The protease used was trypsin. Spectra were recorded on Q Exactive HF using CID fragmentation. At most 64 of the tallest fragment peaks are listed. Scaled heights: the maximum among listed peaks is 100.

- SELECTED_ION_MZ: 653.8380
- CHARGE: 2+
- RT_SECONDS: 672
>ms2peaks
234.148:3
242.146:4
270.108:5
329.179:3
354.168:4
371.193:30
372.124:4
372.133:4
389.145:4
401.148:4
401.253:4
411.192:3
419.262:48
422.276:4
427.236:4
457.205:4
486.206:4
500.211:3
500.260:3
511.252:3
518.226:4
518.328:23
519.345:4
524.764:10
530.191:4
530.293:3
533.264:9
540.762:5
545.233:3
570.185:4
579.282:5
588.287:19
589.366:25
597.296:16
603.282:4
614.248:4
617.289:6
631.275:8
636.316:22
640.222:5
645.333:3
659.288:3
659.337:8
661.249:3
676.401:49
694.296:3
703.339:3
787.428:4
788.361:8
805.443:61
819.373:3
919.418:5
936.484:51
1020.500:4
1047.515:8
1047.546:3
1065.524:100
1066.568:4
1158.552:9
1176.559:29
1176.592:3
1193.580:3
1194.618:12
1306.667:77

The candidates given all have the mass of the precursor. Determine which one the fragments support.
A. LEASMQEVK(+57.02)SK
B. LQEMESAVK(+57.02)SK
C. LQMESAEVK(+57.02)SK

LQEMESAVK(+57.02)SK, choice B.

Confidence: probable, 85%
Ion assignments: 234.148 [y2 +SK]; 419.262 [y3 +K(+57.02)]; 518.328 [y4 +V]; 589.366 [y5 +A]; 676.401 [y6 +S]; 805.443 [y7 +E]; 936.484 [y8 +M]; 1065.524 [y9 +E]; 533.264 [y9²⁺]; 1193.580 [y10 +Q]; 597.296 [y10²⁺]; 242.146 [b2 +LQ]; 371.193 [b3 +E]; 631.275 [b5 +ME]; 401.253 [y3-H2O]; 787.428 [y7-H2O]; 1047.515 [y9-H2O]; 1176.559 [y10-NH3]; 588.287 [y10-H2O²⁺]; 354.168 [b3-NH3]; 614.248 [b5-NH3]; 603.282 [a5]; 645.333 [precursor-NH3²⁺]; 1306.667 [precursor]